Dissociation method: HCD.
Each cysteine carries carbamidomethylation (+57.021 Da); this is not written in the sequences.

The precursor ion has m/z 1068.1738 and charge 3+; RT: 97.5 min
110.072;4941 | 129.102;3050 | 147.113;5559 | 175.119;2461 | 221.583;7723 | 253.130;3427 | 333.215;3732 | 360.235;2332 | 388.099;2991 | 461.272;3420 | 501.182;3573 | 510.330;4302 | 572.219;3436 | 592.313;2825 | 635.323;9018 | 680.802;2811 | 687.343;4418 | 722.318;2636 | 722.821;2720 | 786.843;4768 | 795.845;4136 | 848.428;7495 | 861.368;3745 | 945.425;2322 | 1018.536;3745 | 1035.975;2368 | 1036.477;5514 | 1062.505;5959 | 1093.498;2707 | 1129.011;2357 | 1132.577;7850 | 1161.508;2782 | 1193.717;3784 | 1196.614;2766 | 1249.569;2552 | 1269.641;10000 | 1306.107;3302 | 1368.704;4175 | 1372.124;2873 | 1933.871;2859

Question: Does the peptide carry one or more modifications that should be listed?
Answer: None.

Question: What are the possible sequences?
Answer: RTNISDEESEQATEMLVHNAQNLMQSVK [high, 99%]

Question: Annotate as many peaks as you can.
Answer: [(110.072, "immonium H"), (129.102, "y1-H2O"), (147.113, "y1"), (333.215, "y3"), (461.272, "y4"), (592.313, "y5"), (635.323, "y11^2"), (680.802, "b12^2"), (687.343, "b6"), (722.318, "b13-H2O^2"), (722.821, "b13-NH3^2"), (786.843, "b14-H2O^2"), (795.845, "b14^2"), (861.368, "b15^2"), (945.425, "b8"), (1018.536, "y9"), (1035.975, "b18^2"), (1036.477, "b18^2 isotope"), (1062.505, "parent-NH3^3"), (1132.577, "y10"), (1161.508, "b10"), (1249.569, "b22^2"), (1269.641, "y11"), (1306.107, "b23^2"), (1368.704, "y12"), (1933.871, "b17")]

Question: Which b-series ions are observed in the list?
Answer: b6, b8, b10, b12, b14, b15, b17, b18, b22 and b23.

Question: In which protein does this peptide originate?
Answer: Vinculin (VCL, P18206), residues 1076 to 1103.